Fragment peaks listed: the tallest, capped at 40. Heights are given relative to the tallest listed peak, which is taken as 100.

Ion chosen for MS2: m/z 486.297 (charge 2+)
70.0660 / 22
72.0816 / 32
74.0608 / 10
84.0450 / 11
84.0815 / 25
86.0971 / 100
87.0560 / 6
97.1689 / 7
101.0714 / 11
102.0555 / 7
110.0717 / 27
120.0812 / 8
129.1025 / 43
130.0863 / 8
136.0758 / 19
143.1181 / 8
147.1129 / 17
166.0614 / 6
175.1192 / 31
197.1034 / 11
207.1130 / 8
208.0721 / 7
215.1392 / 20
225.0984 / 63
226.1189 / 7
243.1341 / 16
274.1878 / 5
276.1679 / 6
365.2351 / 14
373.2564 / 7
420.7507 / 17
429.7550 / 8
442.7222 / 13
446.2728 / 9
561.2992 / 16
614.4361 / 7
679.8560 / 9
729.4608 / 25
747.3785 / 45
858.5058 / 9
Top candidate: IEDKLVVR, 99%
Modifications: none; Chemical formula: C43H78N12O13; Calculated mass: 970.5811 Da; Intensity explained: 47%; Bonds covered: 6 of 7; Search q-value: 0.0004; Precursor neutral mass: 970.579 Da; Residues whose order the peaks leave open: K4-L5
Peak assignments:
ion	m/z
imm. V	72.0816
imm. E-H2O	84.0450
imm. K-NH3	84.0815
imm. L/I	86.0971
imm. E	102.0555
y1	175.1192
a2	215.1392
b2	243.1341
y2	274.1878
y6^2	365.2351
y3	373.2564
y7-H2O^2	420.7507
y7^2	429.7550
y5	614.4361
y6	729.4608
y7	858.5058

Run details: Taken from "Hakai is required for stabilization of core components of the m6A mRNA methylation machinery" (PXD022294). The sample analysed here came from Drosophila melanogaster. Conditions of this sample: strain: S2R+; material: cells; genotype: control knockdown (lacZ dsRNA). Peptides were generated by digestion with trypsin. Run on Q Exactive Plus, fragmented with HCD.